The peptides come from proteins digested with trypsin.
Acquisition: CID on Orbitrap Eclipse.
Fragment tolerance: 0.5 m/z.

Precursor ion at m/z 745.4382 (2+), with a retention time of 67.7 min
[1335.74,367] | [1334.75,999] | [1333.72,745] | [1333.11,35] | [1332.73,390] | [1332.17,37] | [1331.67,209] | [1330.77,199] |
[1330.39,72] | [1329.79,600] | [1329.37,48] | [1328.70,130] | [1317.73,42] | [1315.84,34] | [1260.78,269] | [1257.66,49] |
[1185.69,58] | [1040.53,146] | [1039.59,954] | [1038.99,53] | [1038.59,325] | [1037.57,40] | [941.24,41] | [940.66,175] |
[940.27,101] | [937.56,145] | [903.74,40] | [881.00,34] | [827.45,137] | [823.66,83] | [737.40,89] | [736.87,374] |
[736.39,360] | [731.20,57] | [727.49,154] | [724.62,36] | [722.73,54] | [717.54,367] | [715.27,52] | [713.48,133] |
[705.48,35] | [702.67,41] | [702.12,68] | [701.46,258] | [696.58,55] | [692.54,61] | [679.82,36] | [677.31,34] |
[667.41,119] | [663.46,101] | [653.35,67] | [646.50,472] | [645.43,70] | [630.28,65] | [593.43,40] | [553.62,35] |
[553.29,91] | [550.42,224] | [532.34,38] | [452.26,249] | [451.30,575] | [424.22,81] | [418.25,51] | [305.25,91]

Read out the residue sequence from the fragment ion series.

For the precursor at m/z 745.4382 in charge state 2+, the neutral mass is 1488.862 Da.

From a start of water plus a proton (19.018), the y ions read from the C-terminal end:
y1 451.30: +432.28 = K(+304.21)
y2 550.42: +99.12 = V
y3 663.46: +113.04 = L/I
y4 823.66: +160.20 = C(+57.02)
y5 937.56: +113.90 = N
y6 1038.59: +101.03 = T
Beyond the last y ion, up to the whole peptide (MH+): 451.28 = F with the terminal +304.21

b ions in order from the N-terminus, measured from a proton (1.007):
b1 452.26: +451.25 = F with the terminal +304.21
b2 553.29: +101.03 = T
b3 667.41: +114.12 = N
b4 827.45: +160.04 = C(+57.02)
b6 1039.59: +212.14 = possibly D + P, or L/I + V
Between the last b ion and the whole peptide (MH+ - H2O): 432.27 = K(+304.21)

(tmtpro)-FTNC(cam)LVK(tmtpro), calculated mass 1488.862 Da, is the peptide that was matched. The masses do not tell L from I, so that choice is not read from the ladders.

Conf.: confident, 99%
Explained peaks: y1 at 451.30, y2 at 550.42, y3 at 663.46, y4 at 823.66, y5 at 937.56, y6 at 1038.59, b1 at 452.26, b2 at 553.29, b3 at 667.41, b4 at 827.45, b6 at 1039.59, y2-H2O at 532.34, y3-H2O at 645.43, y3-NH3 at 646.50, a1 at 424.22, prec-H2O++ at 736.87, b6 isotope at 1040.53